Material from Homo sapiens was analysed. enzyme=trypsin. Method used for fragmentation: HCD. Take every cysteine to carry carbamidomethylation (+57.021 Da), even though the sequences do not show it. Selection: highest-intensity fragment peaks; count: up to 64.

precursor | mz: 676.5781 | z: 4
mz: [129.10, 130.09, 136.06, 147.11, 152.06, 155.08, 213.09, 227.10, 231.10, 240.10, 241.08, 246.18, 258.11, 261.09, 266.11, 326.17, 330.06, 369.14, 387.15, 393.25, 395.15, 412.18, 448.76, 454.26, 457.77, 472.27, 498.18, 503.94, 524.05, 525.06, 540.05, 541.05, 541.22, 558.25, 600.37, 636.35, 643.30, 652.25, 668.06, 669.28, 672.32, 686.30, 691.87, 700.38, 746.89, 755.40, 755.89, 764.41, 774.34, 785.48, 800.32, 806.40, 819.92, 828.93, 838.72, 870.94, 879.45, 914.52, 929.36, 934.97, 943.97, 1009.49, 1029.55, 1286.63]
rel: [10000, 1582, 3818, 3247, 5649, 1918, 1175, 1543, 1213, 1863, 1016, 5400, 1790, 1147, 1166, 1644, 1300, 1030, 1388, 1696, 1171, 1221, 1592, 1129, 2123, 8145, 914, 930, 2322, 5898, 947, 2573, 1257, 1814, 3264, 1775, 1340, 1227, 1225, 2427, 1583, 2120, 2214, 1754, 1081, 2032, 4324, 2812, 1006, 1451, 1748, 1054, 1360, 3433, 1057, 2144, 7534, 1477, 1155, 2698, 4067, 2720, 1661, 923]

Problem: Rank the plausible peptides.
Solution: [+43.0058]-KQEEQMETEQQNKDEGKKPEVK
How sure: 99%

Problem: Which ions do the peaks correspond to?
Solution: 147.11 [y1 +K], 246.18 [y2 +V], 472.27 [y4 +PE], 600.37 [y5 +K], 785.48 [y7 +GK], 393.25 [y7²⁺], 914.52 [y8 +E], 457.77 [y8²⁺], 1029.55 [y9 +D], 636.35 [y11²⁺ +NK], 700.38 [y12²⁺ +Q], 764.41 [y13²⁺ +Q], 828.93 [y14²⁺ +E], 879.45 [y15²⁺ +T], 943.97 [y16²⁺ +E], 1009.49 [y17²⁺ +M], 558.25 [b4], 686.30 [b5 +Q], 129.10 [y1-H2O], 130.09 [y1-NH3], 454.26 [y4-H2O], 448.76 [y8-H2O²⁺], 691.87 [y12-NH3²⁺], 755.40 [y13-H2O²⁺], 755.89 [y13-NH3²⁺], 819.92 [y14-H2O²⁺], 870.94 [y15-NH3²⁺], 934.97 [y16-H2O²⁺], 412.18 [b3-NH3], 541.22 [b4-NH3], 669.28 [b5-NH3], 800.32 [b6-NH3], 929.36 [b7-NH3], 672.32 [prec-NH3⁴⁺], 213.09 [int. ET-H2O], 227.10 [int. PE], 231.10 [int. ET], 240.10 [int. QE-H2O], 258.11 [int. QE], 261.09 [int. ME], 326.17 [int. PEV], 369.14 [int. QEE-H2O], 387.15 [int. QEE]

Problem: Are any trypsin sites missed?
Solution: Cleavage was missed after K1, K13 and K17, for a total of 3.

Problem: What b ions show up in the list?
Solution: b4 and b5.

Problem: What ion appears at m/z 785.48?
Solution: The signal at m/z 785.48 is annotated y7: the last 7 residues (GKKPEVK), charge 1+.